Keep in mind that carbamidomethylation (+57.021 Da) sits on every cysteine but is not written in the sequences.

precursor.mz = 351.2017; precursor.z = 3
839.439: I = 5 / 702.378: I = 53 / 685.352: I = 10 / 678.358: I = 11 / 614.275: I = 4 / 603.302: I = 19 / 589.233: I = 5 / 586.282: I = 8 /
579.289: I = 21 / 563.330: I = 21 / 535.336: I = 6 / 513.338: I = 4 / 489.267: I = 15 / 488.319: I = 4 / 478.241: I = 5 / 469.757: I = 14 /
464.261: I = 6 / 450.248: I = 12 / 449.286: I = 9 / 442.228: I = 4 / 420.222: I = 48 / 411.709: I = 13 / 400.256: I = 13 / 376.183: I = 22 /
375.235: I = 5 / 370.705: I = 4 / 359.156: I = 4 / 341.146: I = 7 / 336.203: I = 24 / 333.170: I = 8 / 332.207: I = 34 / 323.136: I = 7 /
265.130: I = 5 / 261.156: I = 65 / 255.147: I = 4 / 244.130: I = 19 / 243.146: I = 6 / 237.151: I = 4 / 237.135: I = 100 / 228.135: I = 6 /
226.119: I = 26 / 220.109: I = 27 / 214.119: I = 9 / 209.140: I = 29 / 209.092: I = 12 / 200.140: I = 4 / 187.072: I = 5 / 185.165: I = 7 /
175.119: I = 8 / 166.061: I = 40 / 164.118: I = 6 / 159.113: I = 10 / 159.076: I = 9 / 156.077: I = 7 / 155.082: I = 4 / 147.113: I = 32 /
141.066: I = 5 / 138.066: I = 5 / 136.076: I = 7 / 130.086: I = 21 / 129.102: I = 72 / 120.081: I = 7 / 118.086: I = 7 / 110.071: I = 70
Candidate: VIHVNLDNK (99%)
Calculated monoisotopic mass: 1050.5822 Da; Precursor mass error: +1.0 ppm; Explained intensity: 66%; Backbone bonds with an ion: 7 of 8; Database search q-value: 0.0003; Observed mass: 1050.583 Da; Order not shown by the fragments: V1-I2
Peak annotations:
839.439: I = 5 = y7 / 702.378: I = 53 = y6 / 685.352: I = 10 = y6-17 / 678.358: I = 11 = none / 614.275: I = 4 = none / 603.302: I = 19 = none / 589.233: I = 5 = none / 586.282: I = 8 = y5-17 /
579.289: I = 21 = none / 563.330: I = 21 = b5 / 535.336: I = 6 = a5 / 513.338: I = 4 = none / 489.267: I = 15 = y4 / 488.319: I = 4 = none / 478.241: I = 5 = none / 469.757: I = 14 = none /
464.261: I = 6 = internal IHVN / 450.248: I = 12 = none / 449.286: I = 9 = b4 / 442.228: I = 4 = internal VNLD / 420.222: I = 48 = y7(2+) / 411.709: I = 13 = y7-17(2+) / 400.256: I = 13 = none / 376.183: I = 22 = y3 /
375.235: I = 5 = none / 370.705: I = 4 = none / 359.156: I = 4 = y3-17 / 341.146: I = 7 = none / 336.203: I = 24 = none / 333.170: I = 8 = none / 332.207: I = 34 = b3-18 / 323.136: I = 7 = none /
265.130: I = 5 = none / 261.156: I = 65 = y2 / 255.147: I = 4 = none / 244.130: I = 19 = y2-17 / 243.146: I = 6 = y2-18 / 237.151: I = 4 = none / 237.135: I = 100 = internal HV / 228.135: I = 6 = internal NL /
226.119: I = 26 = none / 220.109: I = 27 = none / 214.119: I = 9 = internal VN / 209.140: I = 29 = internal HV-28 / 209.092: I = 12 = none / 200.140: I = 4 = internal NL-28 / 187.072: I = 5 = none / 185.165: I = 7 = a2 /
175.119: I = 8 = none / 166.061: I = 40 = none / 164.118: I = 6 = none / 159.113: I = 10 = none / 159.076: I = 9 = none / 156.077: I = 7 = none / 155.082: I = 4 = none / 147.113: I = 32 = y1 /
141.066: I = 5 = none / 138.066: I = 5 = none / 136.076: I = 7 = none / 130.086: I = 21 = y1-17 / 129.102: I = 72 = y1-18 / 120.081: I = 7 = none / 118.086: I = 7 = none / 110.071: I = 70 = H immonium

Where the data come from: The proteins underwent trypsin digestion. Setup: Orbitrap Exploris 480, HCD.